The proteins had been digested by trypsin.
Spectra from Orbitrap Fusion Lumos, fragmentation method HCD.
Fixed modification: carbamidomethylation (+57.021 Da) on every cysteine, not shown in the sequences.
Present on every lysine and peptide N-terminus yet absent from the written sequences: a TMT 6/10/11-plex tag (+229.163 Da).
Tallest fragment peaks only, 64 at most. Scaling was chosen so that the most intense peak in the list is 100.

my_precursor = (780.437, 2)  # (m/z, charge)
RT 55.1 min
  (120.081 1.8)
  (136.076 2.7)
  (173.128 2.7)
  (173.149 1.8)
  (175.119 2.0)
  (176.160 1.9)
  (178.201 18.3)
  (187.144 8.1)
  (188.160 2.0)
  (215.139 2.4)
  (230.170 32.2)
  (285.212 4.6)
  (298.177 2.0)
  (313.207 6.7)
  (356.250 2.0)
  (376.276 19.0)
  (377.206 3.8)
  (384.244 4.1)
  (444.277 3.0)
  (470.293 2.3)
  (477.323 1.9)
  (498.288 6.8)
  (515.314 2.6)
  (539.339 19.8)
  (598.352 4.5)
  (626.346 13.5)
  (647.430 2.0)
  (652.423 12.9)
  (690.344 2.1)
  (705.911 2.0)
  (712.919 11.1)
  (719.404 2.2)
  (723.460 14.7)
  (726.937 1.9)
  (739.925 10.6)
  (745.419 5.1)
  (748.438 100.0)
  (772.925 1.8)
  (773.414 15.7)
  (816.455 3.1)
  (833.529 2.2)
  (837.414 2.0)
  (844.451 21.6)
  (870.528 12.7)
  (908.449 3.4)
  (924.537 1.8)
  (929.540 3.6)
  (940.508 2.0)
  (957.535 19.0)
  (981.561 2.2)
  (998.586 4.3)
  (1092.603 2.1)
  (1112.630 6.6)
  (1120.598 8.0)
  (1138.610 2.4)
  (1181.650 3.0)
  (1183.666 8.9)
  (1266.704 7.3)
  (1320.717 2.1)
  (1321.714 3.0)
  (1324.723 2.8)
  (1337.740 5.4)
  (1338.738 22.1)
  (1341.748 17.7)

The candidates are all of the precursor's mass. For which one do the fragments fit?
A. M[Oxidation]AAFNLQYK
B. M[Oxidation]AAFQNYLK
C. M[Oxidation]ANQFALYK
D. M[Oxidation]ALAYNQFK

The answer is M[Oxidation]ANQFALYK, option C. b and y ions matched: 5 for A, 6 for B, 12 for C and 4 for D.

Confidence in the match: 0.99
Labelled peaks: y1 (376.276) | y2 (539.339) | y3 (652.423) | y4 (723.460) | y5 (870.528) | y6 (998.586) | y7 (1112.630) | y8 (1183.666) | b1 (377.206) | b4 (690.344) | b5 (837.414) | b6 (908.449) | y6-NH3 (981.561) | b2-CH4SO (384.244) | b3-CH4SO (498.288) | b4-CH4SO (626.346) | b5-CH4SO (773.414) | b6-CH4SO (844.451) | b7-CH4SO (957.535) | b8-CH4SO (1120.598) | prec-CH4SO++ (748.438) | imm(F) (120.081) | imm(Y) (136.076) | cleaved tag (230.170)